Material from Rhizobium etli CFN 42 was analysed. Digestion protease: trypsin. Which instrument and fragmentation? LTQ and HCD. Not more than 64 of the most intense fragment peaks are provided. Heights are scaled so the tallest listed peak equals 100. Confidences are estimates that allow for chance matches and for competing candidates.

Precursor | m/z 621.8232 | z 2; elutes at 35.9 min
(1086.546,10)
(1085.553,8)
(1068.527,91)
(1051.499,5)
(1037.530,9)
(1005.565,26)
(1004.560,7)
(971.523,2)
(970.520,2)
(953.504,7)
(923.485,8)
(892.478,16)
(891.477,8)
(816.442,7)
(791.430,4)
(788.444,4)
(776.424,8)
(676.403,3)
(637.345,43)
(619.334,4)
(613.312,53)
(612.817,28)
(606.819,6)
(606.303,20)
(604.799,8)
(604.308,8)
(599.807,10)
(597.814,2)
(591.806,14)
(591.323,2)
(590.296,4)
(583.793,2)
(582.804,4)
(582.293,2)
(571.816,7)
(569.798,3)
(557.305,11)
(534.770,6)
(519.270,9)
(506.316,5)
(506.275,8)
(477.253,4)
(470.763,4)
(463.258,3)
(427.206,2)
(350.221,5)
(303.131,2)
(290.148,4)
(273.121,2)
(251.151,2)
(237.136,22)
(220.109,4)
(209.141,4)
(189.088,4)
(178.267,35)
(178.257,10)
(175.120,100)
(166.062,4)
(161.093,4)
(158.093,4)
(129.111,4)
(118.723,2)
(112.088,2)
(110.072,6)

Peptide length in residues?
Length: 10 residues.

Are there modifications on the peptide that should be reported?
Nope.

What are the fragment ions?
m/z 175.120: y(1)
m/z 1068.527: b(9)
m/z 613.312: precursor-17^2
m/z 637.345: y(5)
m/z 612.817: precursor-18^2
m/z 606.303: b(5)
m/z 519.270: y(8)-17^2
m/z 1037.530: y(8)-17
m/z 776.424: y(6)-17
m/z 923.485: y(7)-17
m/z 953.504: b(8)
m/z 816.442: b(7)
m/z 534.770: b(9)^2
m/z 110.072: H immonium
m/z 1051.499: b(9)-17
m/z 161.093: a(2)
m/z 470.763: y(7)^2
m/z 290.148: y(2)
m/z 189.088: b(2)
m/z 788.444: a(7)
m/z 619.334: y(5)-18
m/z 477.253: b(8)^2
m/z 158.093: y(1)-17
m/z 569.798: y(9)-17^2
m/z 303.131: b(3)
m/z 112.088: R-17 immonium
m/z 273.121: y(2)-17
m/z 427.206: y(3)
m/z 251.151: internal-LH

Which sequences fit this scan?
- STNFRPLHDR, 0.99

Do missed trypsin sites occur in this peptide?
None present.

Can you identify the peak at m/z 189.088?
mz=189.088; ion=b(2); description=the first 2 residues (ST), charge 1+